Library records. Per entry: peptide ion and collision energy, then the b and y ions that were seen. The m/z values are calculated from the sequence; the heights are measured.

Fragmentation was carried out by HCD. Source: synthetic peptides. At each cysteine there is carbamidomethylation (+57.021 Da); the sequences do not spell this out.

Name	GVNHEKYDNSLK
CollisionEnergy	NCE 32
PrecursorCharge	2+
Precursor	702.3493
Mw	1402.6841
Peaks
MZ=147.113 | relInt=76 | id=y1
MZ=260.197 | relInt=40 | id=y2
MZ=461.272 | relInt=65 | id=y4
MZ=537.242 | relInt=92 | id=b5
MZ=567.283 | relInt=77 | id=y9^2
MZ=624.304 | relInt=68 | id=y10^2
MZ=867.457 | relInt=77 | id=y7
MZ=996.500 | relInt=100 | id=y8

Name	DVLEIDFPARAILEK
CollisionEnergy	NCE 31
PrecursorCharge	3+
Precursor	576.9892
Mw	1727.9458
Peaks
MZ=147.113 | relInt=26 | id=y1
MZ=215.103 | relInt=93 | id=b2
MZ=276.155 | relInt=20 | id=y2
MZ=328.187 | relInt=17 | id=b3
MZ=389.239 | relInt=15 | id=y3
MZ=449.279 | relInt=23 | id=y8^2
MZ=457.229 | relInt=8 | id=b4
MZ=502.324 | relInt=2 | id=y4
MZ=522.814 | relInt=78 | id=y9^2
MZ=573.361 | relInt=2 | id=y5
MZ=580.327 | relInt=35 | id=y10^2
MZ=636.869 | relInt=94 | id=y11^2
MZ=701.390 | relInt=93 | id=y12^2
MZ=729.462 | relInt=2 | id=y6
MZ=757.932 | relInt=100 | id=y13^2
MZ=800.499 | relInt=4 | id=y7
MZ=897.552 | relInt=48 | id=y8
MZ=1044.620 | relInt=18 | id=y9
MZ=1159.647 | relInt=20 | id=y10
MZ=1227.637 | relInt=1 | id=b11
MZ=1272.731 | relInt=8 | id=y11
MZ=1401.774 | relInt=1 | id=y12

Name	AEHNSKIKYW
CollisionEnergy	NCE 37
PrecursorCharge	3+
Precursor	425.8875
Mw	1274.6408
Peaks
MZ=201.087 | relInt=23 | id=b2
MZ=205.097 | relInt=100 | id=y1
MZ=338.146 | relInt=54 | id=b3
MZ=368.160 | relInt=75 | id=y2
MZ=369.221 | relInt=2 | id=y5^2
MZ=390.704 | relInt=1 | id=b7^2
MZ=412.737 | relInt=2 | id=y6^2
MZ=452.189 | relInt=27 | id=b4
MZ=454.751 | relInt=4 | id=b8^2
MZ=469.758 | relInt=4 | id=y7^2
MZ=496.255 | relInt=43 | id=y3
MZ=538.288 | relInt=13 | id=y8^2
MZ=539.221 | relInt=16 | id=b5
MZ=609.340 | relInt=13 | id=y4
MZ=667.316 | relInt=10 | id=b6
MZ=737.434 | relInt=3 | id=y5
MZ=780.400 | relInt=4 | id=b7
MZ=824.466 | relInt=4 | id=y6
MZ=938.509 | relInt=7 | id=y7

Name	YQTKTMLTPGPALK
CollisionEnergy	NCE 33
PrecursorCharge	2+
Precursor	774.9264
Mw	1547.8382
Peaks
MZ=147.113 | relInt=12 | id=y1
MZ=260.197 | relInt=11 | id=y2
MZ=292.129 | relInt=50 | id=b2
MZ=331.234 | relInt=2 | id=y3
MZ=393.177 | relInt=12 | id=b3
MZ=428.287 | relInt=16 | id=y4
MZ=484.250 | relInt=1 | id=b8^2
MZ=485.308 | relInt=10 | id=y5
MZ=521.272 | relInt=3 | id=b4
MZ=561.287 | relInt=2 | id=b10^2
MZ=578.842 | relInt=6 | id=y11^2
MZ=582.361 | relInt=100 | id=y6
MZ=609.813 | relInt=1 | id=b11^2
MZ=622.320 | relInt=9 | id=b5
MZ=629.365 | relInt=9 | id=y12^2
MZ=645.332 | relInt=1 | id=b12^2
MZ=683.409 | relInt=27 | id=y7
MZ=693.395 | relInt=3 | id=y13^2
MZ=701.874 | relInt=1 | id=b13^2
MZ=753.360 | relInt=4 | id=b6
MZ=796.493 | relInt=13 | id=y8
MZ=866.444 | relInt=4 | id=b7
MZ=927.533 | relInt=19 | id=y9
MZ=967.492 | relInt=8 | id=b8
MZ=1028.581 | relInt=38 | id=y10
MZ=1064.544 | relInt=1 | id=b9
MZ=1121.566 | relInt=3 | id=b10
MZ=1156.676 | relInt=10 | id=y11
MZ=1257.724 | relInt=20 | id=y12
MZ=1289.656 | relInt=2 | id=b12
MZ=1402.740 | relInt=1 | id=b13

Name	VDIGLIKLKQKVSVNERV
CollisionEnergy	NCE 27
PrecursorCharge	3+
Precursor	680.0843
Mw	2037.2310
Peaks
MZ=118.086 | relInt=3 | id=y1
MZ=215.103 | relInt=30 | id=b2
MZ=274.187 | relInt=7 | id=y2
MZ=328.187 | relInt=6 | id=b3
MZ=385.208 | relInt=15 | id=b4
MZ=465.772 | relInt=11 | id=y8^2
MZ=498.292 | relInt=14 | id=b5
MZ=517.273 | relInt=10 | id=y4
MZ=529.801 | relInt=8 | id=y9^2
MZ=554.858 | relInt=6 | id=b10^2
MZ=593.849 | relInt=11 | id=y10^2
MZ=611.376 | relInt=6 | id=b6
MZ=616.341 | relInt=11 | id=y5
MZ=618.906 | relInt=48 | id=b11^2
MZ=650.391 | relInt=15 | id=y11^2
MZ=668.440 | relInt=42 | id=b12^2
MZ=703.373 | relInt=72 | id=y6
MZ=711.956 | relInt=7 | id=b13^2
MZ=714.438 | relInt=43 | id=y12^2
MZ=770.980 | relInt=62 | id=y13^2
MZ=802.442 | relInt=45 | id=y7
MZ=827.522 | relInt=23 | id=y14^2
MZ=852.555 | relInt=5 | id=b8
MZ=856.033 | relInt=100 | id=y15^2
MZ=883.033 | relInt=6 | id=b16^2
MZ=912.575 | relInt=39 | id=y16^2
MZ=930.537 | relInt=13 | id=y8
MZ=970.089 | relInt=34 | id=y17^2
MZ=980.650 | relInt=4 | id=b9
MZ=1058.595 | relInt=8 | id=y9

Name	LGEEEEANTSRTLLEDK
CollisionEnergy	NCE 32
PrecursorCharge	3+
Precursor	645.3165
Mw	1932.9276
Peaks
MZ=147.113 | relInt=43 | id=y1
MZ=171.113 | relInt=49 | id=b2
MZ=262.140 | relInt=40 | id=y2
MZ=300.155 | relInt=19 | id=b3
MZ=391.182 | relInt=13 | id=y3
MZ=429.198 | relInt=8 | id=b4
MZ=504.266 | relInt=14 | id=y4
MZ=531.793 | relInt=8 | id=y9^2
MZ=588.815 | relInt=12 | id=y10^2
MZ=624.333 | relInt=44 | id=y11^2
MZ=688.854 | relInt=45 | id=y12^2
MZ=753.376 | relInt=59 | id=y13^2
MZ=817.897 | relInt=36 | id=y14^2
MZ=882.418 | relInt=29 | id=y15^2
MZ=910.929 | relInt=100 | id=y16^2
MZ=1176.622 | relInt=8 | id=y10

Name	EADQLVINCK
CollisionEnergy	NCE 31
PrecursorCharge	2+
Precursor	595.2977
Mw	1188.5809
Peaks
MZ=147.113 | relInt=16 | id=y1
MZ=201.087 | relInt=9 | id=b2
MZ=307.143 | relInt=36 | id=y2
MZ=316.114 | relInt=7 | id=b3
MZ=421.186 | relInt=62 | id=y3
MZ=444.173 | relInt=8 | id=b4
MZ=534.270 | relInt=89 | id=y4
MZ=557.257 | relInt=11 | id=b5
MZ=633.339 | relInt=100 | id=y5
MZ=746.423 | relInt=55 | id=y6
MZ=874.482 | relInt=10 | id=y7
MZ=989.508 | relInt=18 | id=y8

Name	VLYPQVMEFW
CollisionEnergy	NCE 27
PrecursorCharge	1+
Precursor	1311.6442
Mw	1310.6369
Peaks
MZ=213.160 | relInt=6 | id=b2
MZ=352.166 | relInt=8 | id=y2
MZ=376.223 | relInt=6 | id=b3
MZ=481.208 | relInt=3 | id=y3
MZ=601.334 | relInt=23 | id=b5
MZ=612.249 | relInt=4 | id=y4
MZ=700.403 | relInt=39 | id=b6
MZ=711.317 | relInt=9 | id=y5
MZ=831.443 | relInt=25 | id=b7
MZ=936.428 | relInt=100 | id=y7
MZ=960.486 | relInt=26 | id=b8
MZ=1099.492 | relInt=26 | id=y8
MZ=1107.554 | relInt=19 | id=b9

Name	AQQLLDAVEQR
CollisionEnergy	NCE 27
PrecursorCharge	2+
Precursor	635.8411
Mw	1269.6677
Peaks
MZ=175.119 | relInt=6 | id=y1
MZ=200.103 | relInt=60 | id=b2
MZ=303.178 | relInt=16 | id=y2
MZ=328.162 | relInt=59 | id=b3
MZ=415.722 | relInt=2 | id=y7^2
MZ=432.220 | relInt=30 | id=y3
MZ=441.246 | relInt=32 | id=b4
MZ=472.264 | relInt=1 | id=y8^2
MZ=531.289 | relInt=20 | id=y4
MZ=536.293 | relInt=13 | id=y9^2
MZ=554.330 | relInt=11 | id=b5
MZ=600.323 | relInt=3 | id=y10^2
MZ=602.326 | relInt=38 | id=y5
MZ=669.357 | relInt=3 | id=b6
MZ=717.353 | relInt=93 | id=y6
MZ=740.394 | relInt=4 | id=b7
MZ=830.437 | relInt=100 | id=y7
MZ=839.462 | relInt=3 | id=b8
MZ=943.521 | relInt=65 | id=y8
MZ=968.505 | relInt=1 | id=b9
MZ=1071.579 | relInt=73 | id=y9
MZ=1096.563 | relInt=1 | id=b10

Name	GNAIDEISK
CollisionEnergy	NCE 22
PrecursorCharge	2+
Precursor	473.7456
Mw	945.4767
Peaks
MZ=147.113 | relInt=6 | id=y1
MZ=172.072 | relInt=44 | id=b2
MZ=234.145 | relInt=11 | id=y2
MZ=243.109 | relInt=39 | id=b3
MZ=347.229 | relInt=3 | id=y3
MZ=352.695 | relInt=2 | id=y6^2
MZ=356.193 | relInt=9 | id=b4
MZ=388.213 | relInt=8 | id=y7^2
MZ=445.235 | relInt=6 | id=y8^2
MZ=476.271 | relInt=7 | id=y4
MZ=591.298 | relInt=100 | id=y5
MZ=600.262 | relInt=1 | id=b6
MZ=704.383 | relInt=50 | id=y6
MZ=713.346 | relInt=2 | id=b7
MZ=775.420 | relInt=49 | id=y7

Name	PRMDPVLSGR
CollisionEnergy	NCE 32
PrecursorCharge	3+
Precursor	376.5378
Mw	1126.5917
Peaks
MZ=175.119 | relInt=35 | id=y1
MZ=193.104 | relInt=2 | id=b3^2
MZ=232.140 | relInt=10 | id=y2
MZ=250.618 | relInt=56 | id=b4^2
MZ=254.161 | relInt=15 | id=b2
MZ=299.144 | relInt=8 | id=b5^2
MZ=319.172 | relInt=56 | id=y3
MZ=385.202 | relInt=5 | id=b3
MZ=432.257 | relInt=100 | id=y4
MZ=500.229 | relInt=93 | id=b4
MZ=531.325 | relInt=7 | id=y5
MZ=597.281 | relInt=52 | id=b5
MZ=628.378 | relInt=5 | id=y6
MZ=696.350 | relInt=13 | id=b6

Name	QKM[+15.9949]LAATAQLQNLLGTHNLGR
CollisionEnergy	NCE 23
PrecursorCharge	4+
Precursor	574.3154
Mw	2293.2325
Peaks
MZ=175.119 | relInt=5 | id=y1
MZ=233.130 | relInt=6 | id=y6^3
MZ=294.662 | relInt=5 | id=b5^2
MZ=330.181 | relInt=5 | id=b6^2
MZ=377.701 | relInt=13 | id=y7^2
MZ=380.705 | relInt=19 | id=b7^2
MZ=408.227 | relInt=7 | id=y11^3
MZ=416.223 | relInt=25 | id=b8^2
MZ=434.243 | relInt=10 | id=y8^2
MZ=445.921 | relInt=11 | id=y12^3
MZ=480.253 | relInt=40 | id=b9^2
MZ=488.607 | relInt=14 | id=y13^3
MZ=490.785 | relInt=9 | id=y9^2
MZ=512.286 | relInt=19 | id=y14^3
MZ=536.795 | relInt=30 | id=b10^2
MZ=545.969 | relInt=19 | id=y15^3
MZ=547.807 | relInt=41 | id=y10^2
MZ=569.648 | relInt=6 | id=y16^3
MZ=588.317 | relInt=8 | id=b5
MZ=600.824 | relInt=7 | id=b11^2
MZ=611.836 | relInt=100 | id=y11^2
MZ=659.354 | relInt=15 | id=b6
MZ=668.378 | relInt=100 | id=y12^2
MZ=732.408 | relInt=68 | id=y13^2
MZ=754.395 | relInt=16 | id=y7
MZ=760.402 | relInt=17 | id=b7
MZ=767.926 | relInt=29 | id=y14^2
MZ=818.450 | relInt=10 | id=y15^2
MZ=831.439 | relInt=6 | id=b8
MZ=853.968 | relInt=7 | id=y16^2
MZ=959.498 | relInt=7 | id=b9